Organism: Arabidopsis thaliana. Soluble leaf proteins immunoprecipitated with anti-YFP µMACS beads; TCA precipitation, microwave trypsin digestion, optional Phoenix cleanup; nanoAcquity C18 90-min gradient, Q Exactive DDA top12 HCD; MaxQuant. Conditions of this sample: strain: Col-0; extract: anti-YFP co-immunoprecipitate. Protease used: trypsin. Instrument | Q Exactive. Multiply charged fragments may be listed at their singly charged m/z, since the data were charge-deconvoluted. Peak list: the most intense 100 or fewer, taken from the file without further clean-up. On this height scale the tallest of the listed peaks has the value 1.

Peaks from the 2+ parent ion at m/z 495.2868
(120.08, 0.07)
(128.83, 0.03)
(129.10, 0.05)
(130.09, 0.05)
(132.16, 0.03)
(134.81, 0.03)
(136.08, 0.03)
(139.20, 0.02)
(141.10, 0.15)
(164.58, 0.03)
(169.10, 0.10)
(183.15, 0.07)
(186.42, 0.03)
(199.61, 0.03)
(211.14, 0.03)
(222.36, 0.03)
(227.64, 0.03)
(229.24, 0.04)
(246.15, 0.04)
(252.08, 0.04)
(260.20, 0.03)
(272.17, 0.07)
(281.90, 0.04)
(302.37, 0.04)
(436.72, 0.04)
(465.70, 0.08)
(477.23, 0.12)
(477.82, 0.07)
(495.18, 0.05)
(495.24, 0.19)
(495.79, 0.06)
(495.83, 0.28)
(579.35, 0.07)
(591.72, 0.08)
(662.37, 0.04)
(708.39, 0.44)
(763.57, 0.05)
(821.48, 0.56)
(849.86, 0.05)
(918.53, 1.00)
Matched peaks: y2 +LK 260.20, y5 +TFA 579.35, y6 +E 708.39, y7 +I 821.48, y8 +P 918.53, b2 +AP 169.10, y1-H2O 129.10, y1-NH3 130.09, a2 141.10, PI-CO internal 183.15, PI internal 211.14, imm(F) 120.08
Proposed peptide: APIETFALK (99%)
Modifications: none
Molecular formula: C47H76N10O13
Monoisotopic mass: 988.5593 Da
Matched intensity: 61%
Measured neutral mass: 988.559 Da
Order taken from the database: T5-A7, L8-K9